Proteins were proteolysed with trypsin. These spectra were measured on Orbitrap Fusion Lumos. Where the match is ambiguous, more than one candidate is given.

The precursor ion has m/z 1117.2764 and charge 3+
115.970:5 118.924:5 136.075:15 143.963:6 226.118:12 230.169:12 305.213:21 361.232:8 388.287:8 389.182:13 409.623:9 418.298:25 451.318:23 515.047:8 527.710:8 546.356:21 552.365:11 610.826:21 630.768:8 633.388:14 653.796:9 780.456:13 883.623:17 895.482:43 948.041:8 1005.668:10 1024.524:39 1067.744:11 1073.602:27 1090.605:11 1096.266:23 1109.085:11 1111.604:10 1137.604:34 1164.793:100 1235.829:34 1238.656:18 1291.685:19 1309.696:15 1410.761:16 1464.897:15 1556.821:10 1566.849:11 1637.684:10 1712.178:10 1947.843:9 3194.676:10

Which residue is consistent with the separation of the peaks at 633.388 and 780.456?
Difference 147.068, in line with phenylalanine (F) (residue mass 147.068).

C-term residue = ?
Lysine, symbol K.

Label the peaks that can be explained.
y1 +K[+304.2071]: 451.318
y2 +K[+304.2071]: 883.623
y4 +AL: 1067.744
y5 +P: 1164.793
y6 +A: 1235.829
y8 +ND: 1464.897
b1 +[+304.2071]-L: 418.298
b2 +Q: 546.356
b3 +S: 633.388
b4 +F: 780.456
b5 +D: 895.482
b6 +E: 1024.524
b7 +I: 1137.604
b8 +T: 1238.656
b9 +A: 1309.696
b9-H2O: 1291.685
precursor-NH3 3+: 1111.604
cleaved tag: 305.213

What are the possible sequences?
1. [+304.2071]-LQSFDEITAM[+15.9949]TGDGVNDAPALK[+304.2071]K[+304.2071]	99%

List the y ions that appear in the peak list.
y1, y2, y4, y5, y6 and y8.

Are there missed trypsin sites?
After K22; 1 in total.

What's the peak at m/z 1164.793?
Assignment for m/z 1164.793: y5, i.e. the last 5 residues (PALKK), charge 1+.

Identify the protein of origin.
Sarcoplasmic/endoplasmic reticulum calcium ATPase 2 (Atp2a2, O55143), residues 690 to 712.